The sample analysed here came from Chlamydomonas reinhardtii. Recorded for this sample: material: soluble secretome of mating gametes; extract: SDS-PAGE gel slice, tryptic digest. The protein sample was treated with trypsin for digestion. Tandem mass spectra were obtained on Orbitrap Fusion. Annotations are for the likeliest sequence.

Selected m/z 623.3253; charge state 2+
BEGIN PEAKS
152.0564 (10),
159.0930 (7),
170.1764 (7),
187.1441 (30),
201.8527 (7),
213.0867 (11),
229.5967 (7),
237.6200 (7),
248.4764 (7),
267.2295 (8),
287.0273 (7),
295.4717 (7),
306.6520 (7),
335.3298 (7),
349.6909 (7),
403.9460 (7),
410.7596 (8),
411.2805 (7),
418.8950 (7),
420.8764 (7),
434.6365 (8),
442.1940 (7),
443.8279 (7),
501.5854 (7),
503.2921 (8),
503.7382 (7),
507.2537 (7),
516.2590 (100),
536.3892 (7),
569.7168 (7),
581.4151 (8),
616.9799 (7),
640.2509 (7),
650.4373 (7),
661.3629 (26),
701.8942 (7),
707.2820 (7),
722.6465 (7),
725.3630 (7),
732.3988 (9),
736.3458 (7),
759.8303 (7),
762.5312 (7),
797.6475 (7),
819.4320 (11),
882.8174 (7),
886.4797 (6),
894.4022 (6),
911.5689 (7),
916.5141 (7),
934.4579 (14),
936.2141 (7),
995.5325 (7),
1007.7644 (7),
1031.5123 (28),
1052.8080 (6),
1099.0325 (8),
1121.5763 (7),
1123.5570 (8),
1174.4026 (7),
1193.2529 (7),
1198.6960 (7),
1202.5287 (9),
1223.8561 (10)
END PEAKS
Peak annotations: 187.14 (a2), 442.19 (int(PDSAA)), 503.29 (y5), 507.25 (y11-H2O 2+), 516.26 (y11 2+), 661.36 (y7), 732.40 (y8), 819.43 (y9), 934.46 (y10), 1031.51 (y11)
Peptide call: TLPDSAASGAISR
Probability correct: 0.99
Not ruled out: -
PTMs: none | Backbone bonds with an ion: 6 of 12 | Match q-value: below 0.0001 | Source protein: PPM-type phosphatase domain-containing protein (CHLRE_03g201400v5, A0A2K3DZC7) | Taxon: Chlamydomonas reinhardtii